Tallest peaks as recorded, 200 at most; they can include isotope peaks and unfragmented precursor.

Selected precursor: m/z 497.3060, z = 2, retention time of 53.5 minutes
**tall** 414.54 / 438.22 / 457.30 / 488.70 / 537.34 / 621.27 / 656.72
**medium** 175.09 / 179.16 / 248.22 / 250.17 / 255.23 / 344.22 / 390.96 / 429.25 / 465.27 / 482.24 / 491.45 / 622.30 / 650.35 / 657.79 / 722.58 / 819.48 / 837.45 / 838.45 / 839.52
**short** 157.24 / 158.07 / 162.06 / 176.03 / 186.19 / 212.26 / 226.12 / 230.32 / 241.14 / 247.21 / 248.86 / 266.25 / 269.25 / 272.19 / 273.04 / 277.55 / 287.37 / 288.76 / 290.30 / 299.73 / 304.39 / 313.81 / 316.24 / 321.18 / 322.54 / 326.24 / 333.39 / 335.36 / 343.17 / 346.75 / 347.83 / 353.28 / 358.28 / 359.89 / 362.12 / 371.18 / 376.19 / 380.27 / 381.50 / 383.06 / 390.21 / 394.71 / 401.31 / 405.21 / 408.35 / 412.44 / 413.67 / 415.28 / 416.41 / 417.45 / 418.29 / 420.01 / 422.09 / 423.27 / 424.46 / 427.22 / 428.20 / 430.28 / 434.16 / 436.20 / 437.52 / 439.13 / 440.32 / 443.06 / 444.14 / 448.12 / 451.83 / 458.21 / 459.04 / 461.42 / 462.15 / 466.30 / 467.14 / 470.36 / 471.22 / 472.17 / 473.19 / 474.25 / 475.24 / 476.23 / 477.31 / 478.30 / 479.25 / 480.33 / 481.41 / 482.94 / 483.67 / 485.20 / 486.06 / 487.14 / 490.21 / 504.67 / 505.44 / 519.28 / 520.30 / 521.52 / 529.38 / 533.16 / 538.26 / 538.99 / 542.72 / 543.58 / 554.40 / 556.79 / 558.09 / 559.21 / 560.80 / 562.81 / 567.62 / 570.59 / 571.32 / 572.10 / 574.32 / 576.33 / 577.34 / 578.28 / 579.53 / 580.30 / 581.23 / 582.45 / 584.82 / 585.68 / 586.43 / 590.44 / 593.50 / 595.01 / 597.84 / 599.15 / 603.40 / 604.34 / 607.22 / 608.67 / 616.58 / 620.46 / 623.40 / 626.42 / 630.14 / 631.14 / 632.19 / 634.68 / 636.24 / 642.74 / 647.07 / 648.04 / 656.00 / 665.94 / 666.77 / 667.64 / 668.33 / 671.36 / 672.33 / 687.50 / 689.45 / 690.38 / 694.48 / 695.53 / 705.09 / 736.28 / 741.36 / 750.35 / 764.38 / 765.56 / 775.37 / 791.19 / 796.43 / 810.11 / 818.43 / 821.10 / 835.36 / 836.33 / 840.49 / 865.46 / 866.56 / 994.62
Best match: [TMT6plex]-NIPPAPR (prob. 0.95)
Theoretical neutral mass: 992.5970 Da
Precursor mass error: +0.4 ppm
Intensity explained: 26%
Cleavages seen: 6 of 6
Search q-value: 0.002
Residues whose order the peaks leave open: none
Annotation: 158.07 (y1-NH3), 175.09 (y1), 255.23 (y2-NH3), 272.19 (y2), 316.24 (a1), 343.17 (y3), 344.22 (b1), 423.27 (y4-NH3), 424.46 (y4-NH3 isotope), 429.25 (a2), 457.30 (b2), 458.21 (b2 isotope), 488.70 (precursor-H2O²⁺), 520.30 (y5-NH3), 537.34 (y5), 538.26 (y5 isotope), 554.40 (b3), 650.35 (y6), 722.58 (b5), 819.48 (b6)

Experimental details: The material is from Paratrimastix pyriformis. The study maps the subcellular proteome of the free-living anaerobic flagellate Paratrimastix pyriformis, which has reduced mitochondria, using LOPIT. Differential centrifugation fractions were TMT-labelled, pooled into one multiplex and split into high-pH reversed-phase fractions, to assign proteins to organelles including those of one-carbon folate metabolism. Experimental condition: material: cells; tmt channels: differential centrifugation subcellular fractions (LOPIT). Enzyme used for proteolysis: trypsin. The mass spectrometer used was Orbitrap Fusion, with CID as the fragmentation method. Low-resolution MS/MS; allow 0.5 m/z on fragment masses.